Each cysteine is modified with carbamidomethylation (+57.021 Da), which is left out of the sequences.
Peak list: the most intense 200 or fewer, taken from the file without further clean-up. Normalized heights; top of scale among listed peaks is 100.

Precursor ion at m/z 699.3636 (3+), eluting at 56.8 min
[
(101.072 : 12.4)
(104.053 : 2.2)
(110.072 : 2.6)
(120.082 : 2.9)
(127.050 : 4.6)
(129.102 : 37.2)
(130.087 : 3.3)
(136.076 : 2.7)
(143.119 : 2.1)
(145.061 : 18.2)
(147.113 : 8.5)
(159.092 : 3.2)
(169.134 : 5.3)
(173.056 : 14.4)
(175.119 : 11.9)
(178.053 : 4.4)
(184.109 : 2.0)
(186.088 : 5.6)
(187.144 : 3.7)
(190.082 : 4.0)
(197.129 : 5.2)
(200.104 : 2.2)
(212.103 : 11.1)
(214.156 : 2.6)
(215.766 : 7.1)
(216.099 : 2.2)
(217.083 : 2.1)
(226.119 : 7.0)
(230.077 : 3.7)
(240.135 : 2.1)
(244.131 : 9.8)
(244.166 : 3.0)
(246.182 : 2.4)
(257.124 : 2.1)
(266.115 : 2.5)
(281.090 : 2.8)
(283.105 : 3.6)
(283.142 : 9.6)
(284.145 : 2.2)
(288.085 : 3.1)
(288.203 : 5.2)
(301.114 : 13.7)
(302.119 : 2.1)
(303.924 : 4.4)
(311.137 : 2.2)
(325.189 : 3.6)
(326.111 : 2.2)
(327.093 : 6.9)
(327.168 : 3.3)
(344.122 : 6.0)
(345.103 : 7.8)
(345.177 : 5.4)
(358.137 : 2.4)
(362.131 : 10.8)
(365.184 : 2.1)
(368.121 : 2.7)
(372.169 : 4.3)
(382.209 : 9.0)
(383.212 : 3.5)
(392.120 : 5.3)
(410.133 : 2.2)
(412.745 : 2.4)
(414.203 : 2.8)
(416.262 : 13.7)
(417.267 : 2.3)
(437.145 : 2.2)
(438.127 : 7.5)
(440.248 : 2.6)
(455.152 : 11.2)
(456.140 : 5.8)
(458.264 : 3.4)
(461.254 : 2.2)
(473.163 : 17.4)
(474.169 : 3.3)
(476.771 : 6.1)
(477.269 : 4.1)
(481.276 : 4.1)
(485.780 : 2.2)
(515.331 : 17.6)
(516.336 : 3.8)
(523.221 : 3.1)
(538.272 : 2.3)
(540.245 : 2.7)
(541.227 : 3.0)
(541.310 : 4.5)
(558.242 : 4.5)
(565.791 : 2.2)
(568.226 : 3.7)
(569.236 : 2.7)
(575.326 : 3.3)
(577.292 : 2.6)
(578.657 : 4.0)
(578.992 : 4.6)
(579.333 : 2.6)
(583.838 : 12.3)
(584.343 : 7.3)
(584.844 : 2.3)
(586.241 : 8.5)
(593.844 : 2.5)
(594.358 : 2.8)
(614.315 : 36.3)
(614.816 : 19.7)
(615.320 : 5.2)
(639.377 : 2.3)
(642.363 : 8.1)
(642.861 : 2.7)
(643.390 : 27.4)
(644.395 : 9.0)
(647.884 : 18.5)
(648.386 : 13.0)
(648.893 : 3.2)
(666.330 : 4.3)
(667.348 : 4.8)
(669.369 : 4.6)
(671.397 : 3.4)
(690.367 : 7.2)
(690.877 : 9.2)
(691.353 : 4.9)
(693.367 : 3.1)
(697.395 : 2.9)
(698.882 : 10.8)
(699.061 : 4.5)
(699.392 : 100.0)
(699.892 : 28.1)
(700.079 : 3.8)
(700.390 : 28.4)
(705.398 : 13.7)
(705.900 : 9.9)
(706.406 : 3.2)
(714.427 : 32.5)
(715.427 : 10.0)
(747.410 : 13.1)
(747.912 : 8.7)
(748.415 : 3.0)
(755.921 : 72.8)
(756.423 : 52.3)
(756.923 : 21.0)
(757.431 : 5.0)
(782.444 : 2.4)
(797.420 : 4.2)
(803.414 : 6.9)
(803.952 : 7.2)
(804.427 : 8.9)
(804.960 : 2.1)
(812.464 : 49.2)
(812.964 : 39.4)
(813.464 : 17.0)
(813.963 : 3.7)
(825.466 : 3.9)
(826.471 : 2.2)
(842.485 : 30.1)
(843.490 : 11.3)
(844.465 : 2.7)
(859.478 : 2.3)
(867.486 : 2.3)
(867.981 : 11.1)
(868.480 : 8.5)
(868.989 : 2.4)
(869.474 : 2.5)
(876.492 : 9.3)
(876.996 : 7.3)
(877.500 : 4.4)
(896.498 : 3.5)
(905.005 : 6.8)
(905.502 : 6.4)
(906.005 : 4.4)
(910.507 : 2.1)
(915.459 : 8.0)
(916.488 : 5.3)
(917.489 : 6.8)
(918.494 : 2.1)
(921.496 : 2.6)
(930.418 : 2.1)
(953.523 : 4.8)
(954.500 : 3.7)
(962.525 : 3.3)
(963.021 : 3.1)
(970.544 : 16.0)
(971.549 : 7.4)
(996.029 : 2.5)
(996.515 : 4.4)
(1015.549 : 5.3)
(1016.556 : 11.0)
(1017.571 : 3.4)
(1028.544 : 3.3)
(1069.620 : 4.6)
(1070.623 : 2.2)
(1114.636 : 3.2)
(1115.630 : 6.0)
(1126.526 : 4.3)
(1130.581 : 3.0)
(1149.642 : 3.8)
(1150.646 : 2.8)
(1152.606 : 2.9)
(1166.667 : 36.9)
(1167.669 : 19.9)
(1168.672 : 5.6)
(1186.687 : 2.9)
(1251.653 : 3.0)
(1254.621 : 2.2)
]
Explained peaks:
m/z 175.119: y(1)+ +R
m/z 288.203: y(2)+ +I
m/z 416.262: y(3)+ +Q
m/z 515.331: y(4)+ +V
m/z 643.390: y(5)+ +Q
m/z 714.427: y(6)+ +A
m/z 842.485: y(7)+ +Q
m/z 970.544: y(8)+ +Q
m/z 485.780: y(8)++
m/z 1069.620: y(9)+ +V
m/z 1166.667: y(10)+ +P
m/z 583.838: y(10)++
m/z 647.884: y(11)++ +K
m/z 705.398: y(12)++ +D
m/z 755.921: y(13)++ +T
m/z 812.464: y(14)++ +I
m/z 876.492: y(15)++ +Q
m/z 905.005: y(16)++ +G
m/z 962.525: y(17)++ +N[+0.9840]
m/z 173.056: b(2)+ +DG
m/z 288.085: b(3)+ +N[+0.9840]
m/z 345.103: b(4)+ +G
m/z 473.163: b(5)+ +Q
m/z 930.418: b(9)+
m/z 697.395: y(6)-NH3+
m/z 825.466: y(7)-NH3+
m/z 953.523: y(8)-NH3+
m/z 1149.642: y(10)-NH3+
m/z 575.326: y(10)-NH3++
m/z 639.377: y(11)-NH3++
m/z 747.410: y(13)-NH3++
m/z 803.952: y(14)-NH3++
m/z 867.486: y(15)-H2O++
m/z 867.981: y(15)-NH3++
m/z 896.498: y(16)-NH3++
m/z 327.093: b(4)-H2O+
m/z 455.152: b(5)-H2O+
m/z 456.140: b(5)-NH3+
m/z 145.061: a(2)+
m/z 169.134: int. PV-CO
m/z 186.088: int. GQ
m/z 197.129: int. PV
m/z 200.104: int. QA
m/z 217.083: int. TD
m/z 230.077: int. GN[+0.9840]G
m/z 244.131: int. DK
m/z 257.124: int. QQ
m/z 301.114: int. N[+0.9840]GQ
m/z 325.189: int. PVQ
m/z 327.168: int. TDK-H2O
m/z 345.177: int. TDK
m/z 358.137: int. GN[+0.9840]GQ
m/z 440.248: int. DKPV
m/z 458.264: int. ITDK
m/z 101.072: Imm-Q
m/z 302.119: int. N[+0.9840]GQ iso1
m/z 417.267: y(3)+ iso1
m/z 474.169: b(5)+ iso1
m/z 516.336: y(4)+ iso1
m/z 584.343: y(10)++ iso1
m/z 584.844: y(10)++ iso2
m/z 644.395: y(5)+ iso1
m/z 648.386: y(11)++ iso1
m/z 648.893: y(11)++ iso2
m/z 705.900: y(12)++ iso1
m/z 706.406: y(12)++ iso2
m/z 715.427: y(6)+ iso1
m/z 747.912: y(13)-NH3++ iso1
m/z 748.415: y(13)-NH3++ iso2
m/z 756.423: y(13)++ iso1
m/z 756.923: y(13)++ iso2
m/z 757.431: y(13)++ iso3
m/z 812.964: y(14)++ iso1
m/z 813.464: y(14)++ iso2
m/z 813.963: y(14)++ iso3
m/z 826.471: y(7)-NH3+ iso1
m/z 843.490: y(7)+ iso1
m/z 868.480: y(15)-NH3++ iso1
m/z 868.989: y(15)-NH3++ iso2
m/z 876.996: y(15)++ iso1
m/z 877.500: y(15)++ iso2
m/z 905.502: y(16)++ iso1
m/z 906.005: y(16)++ iso2
m/z 963.021: y(17)++ iso1
m/z 971.549: y(8)+ iso1
m/z 1070.623: y(9)+ iso1
m/z 1150.646: y(10)-NH3+ iso1
m/z 1167.669: y(10)+ iso1
m/z 1168.672: y(10)+ iso2
Sequence: DGN[+0.9840]GQITDKPVQQAQVQIR
Confidence: 99%
Runners-up: none in contention
Calculated mass: 2095.0658 Da; Mass error: +1.5 ppm; Explained intensity: 57%; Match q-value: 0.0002; Source protein: Desmoglein-2 (Dsg2, O55111); Location: 248-266

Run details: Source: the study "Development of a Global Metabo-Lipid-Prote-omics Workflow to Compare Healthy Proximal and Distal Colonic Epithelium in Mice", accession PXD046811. Source species: Mus musculus. Recorded for this sample: genotype: wild type; health: healthy. Protein digestion was performed with trypsin. Acquisition: HCD on Q Exactive HF-X.